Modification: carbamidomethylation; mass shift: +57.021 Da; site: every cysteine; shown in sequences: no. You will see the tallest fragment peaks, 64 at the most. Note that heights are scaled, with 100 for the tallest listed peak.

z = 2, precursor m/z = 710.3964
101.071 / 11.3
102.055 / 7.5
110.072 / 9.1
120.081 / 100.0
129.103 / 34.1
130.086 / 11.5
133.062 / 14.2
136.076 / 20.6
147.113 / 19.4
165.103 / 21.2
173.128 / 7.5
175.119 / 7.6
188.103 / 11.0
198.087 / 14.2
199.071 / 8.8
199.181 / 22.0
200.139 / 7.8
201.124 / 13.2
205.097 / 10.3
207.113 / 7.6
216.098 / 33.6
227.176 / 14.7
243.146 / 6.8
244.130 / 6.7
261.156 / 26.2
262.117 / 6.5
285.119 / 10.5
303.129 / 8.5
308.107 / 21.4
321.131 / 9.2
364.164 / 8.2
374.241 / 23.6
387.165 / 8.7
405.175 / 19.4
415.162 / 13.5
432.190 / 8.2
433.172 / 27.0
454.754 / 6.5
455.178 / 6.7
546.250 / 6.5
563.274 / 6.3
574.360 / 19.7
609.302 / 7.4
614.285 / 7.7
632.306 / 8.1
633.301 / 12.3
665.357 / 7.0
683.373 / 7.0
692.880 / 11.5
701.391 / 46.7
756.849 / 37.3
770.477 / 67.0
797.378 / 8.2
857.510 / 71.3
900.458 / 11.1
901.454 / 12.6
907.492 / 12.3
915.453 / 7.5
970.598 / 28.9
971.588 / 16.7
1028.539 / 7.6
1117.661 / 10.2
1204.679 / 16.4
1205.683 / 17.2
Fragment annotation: 101.071 [a1]; 120.081 [imm F]; 129.103 [y1-H2O]; 130.086 [y1-NH3]; 147.113 [y1]; 173.128 [int. LS-CO]; 188.103 [a2]; 198.087 [b2-H2O]; 199.071 [b2-NH3]; 199.181 [int. IL-CO]; 201.124 [int. LS]; 216.098 [b2]; 227.176 [int. IL]; 243.146 [y2-H2O]; 244.130 [y2-NH3]; 261.156 [y2]; 285.119 [b3-H2O]; 303.129 [b3]; 374.241 [y3]; 432.190 [b4-H2O]; 433.172 [b4-NH3]; 546.250 [b5-NH3]; 574.360 [y5]; 632.306 [b6-H2O]; 701.391 [prec-H2O(2+)]; 770.477 [y7]; 857.510 [y8]; 915.453 [b9-H2O]; 970.598 [y9]; 1028.539 [b10-H2O]; 1117.661 [y10]; 1204.679 [y11]; 1205.683 [y11 13C]
Peptide call: QSSFLSPVSILNK (99%)
Modifications: none
Chemical formula: C64H106N16O20
Calculated mass: 1418.7769 Da
Error: +0.9 ppm
Explained intensity: 67%
Cleavages seen: 9 of 12
Species: Saccharomyces cerevisiae
Measured neutral mass: 1418.778 Da
Residues whose order the peaks leave open: Q1-S2, P7-V8, S9-I10

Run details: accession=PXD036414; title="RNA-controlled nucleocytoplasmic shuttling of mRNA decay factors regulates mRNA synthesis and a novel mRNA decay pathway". The sample comes from Saccharomyces cerevisiae. The study asks how nucleocytoplasmic shuttling of the yeast mRNA decay factor Xrn1, imported by the karyopherin Kap120 through two nuclear localization sequences, controls mRNA synthesis and decay. Proteomics runs profile the interactome of FLAG-tagged Xrn1 purified from yeast. Sample details: treatment: anti-FLAG pull-down (bait Xrn1-FLAG); extract: SDS-PAGE in-gel tryptic digest. The proteins were cleaved with trypsin. Mass spectrometer: Q Exactive. Fragmentation method: HCD.